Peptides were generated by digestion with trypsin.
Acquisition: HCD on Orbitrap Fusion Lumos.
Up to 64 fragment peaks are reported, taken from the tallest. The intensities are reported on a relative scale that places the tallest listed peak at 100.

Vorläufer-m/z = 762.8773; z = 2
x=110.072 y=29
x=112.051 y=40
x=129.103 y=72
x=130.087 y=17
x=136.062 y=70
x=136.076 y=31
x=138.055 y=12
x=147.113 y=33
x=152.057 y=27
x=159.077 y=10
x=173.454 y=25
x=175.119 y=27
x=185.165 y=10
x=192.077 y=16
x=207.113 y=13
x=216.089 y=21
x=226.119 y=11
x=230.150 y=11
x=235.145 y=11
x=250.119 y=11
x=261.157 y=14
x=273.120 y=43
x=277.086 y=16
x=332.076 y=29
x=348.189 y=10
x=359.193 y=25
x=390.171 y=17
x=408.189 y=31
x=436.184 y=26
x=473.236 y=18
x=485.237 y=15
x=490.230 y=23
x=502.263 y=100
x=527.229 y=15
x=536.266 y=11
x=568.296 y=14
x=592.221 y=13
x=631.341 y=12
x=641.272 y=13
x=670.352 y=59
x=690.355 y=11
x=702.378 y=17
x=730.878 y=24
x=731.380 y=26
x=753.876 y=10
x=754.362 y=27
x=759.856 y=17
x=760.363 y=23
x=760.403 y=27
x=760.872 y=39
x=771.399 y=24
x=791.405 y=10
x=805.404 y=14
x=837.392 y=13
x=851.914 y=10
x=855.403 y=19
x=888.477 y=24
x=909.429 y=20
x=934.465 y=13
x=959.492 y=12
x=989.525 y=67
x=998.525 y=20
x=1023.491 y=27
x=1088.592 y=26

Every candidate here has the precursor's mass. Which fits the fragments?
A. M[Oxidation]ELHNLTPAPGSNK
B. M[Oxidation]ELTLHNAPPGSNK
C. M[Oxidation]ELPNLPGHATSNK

M[Oxidation]ELHNLTPAPGSNK, choice A.

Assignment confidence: confident
Fragment assignments: 110.072 is immonium H, 129.103 is y1-H2O, 130.087 is y1-NH3, 147.113 is y1, 226.119 is APG internal, 261.157 is y2, 277.086 is b2, 348.189 is y3, 390.171 is b3, 485.237 is y5-NH3, 502.263 is y5, 527.229 is b4, 568.296 is y11(2+), 641.272 is b5, 670.352 is y7, 690.355 is b6-CH4SO, 730.878 is parent-CH4SO(2+), 731.380 is parent-CH4SO(2+) 13C, 753.876 is parent-H2O(2+), 754.362 is b6, 771.399 is y8, 791.405 is b7-CH4SO, 837.392 is b7-H2O, 855.403 is b7, 959.492 is b9-CH4SO, 998.525 is y10, 1023.491 is b9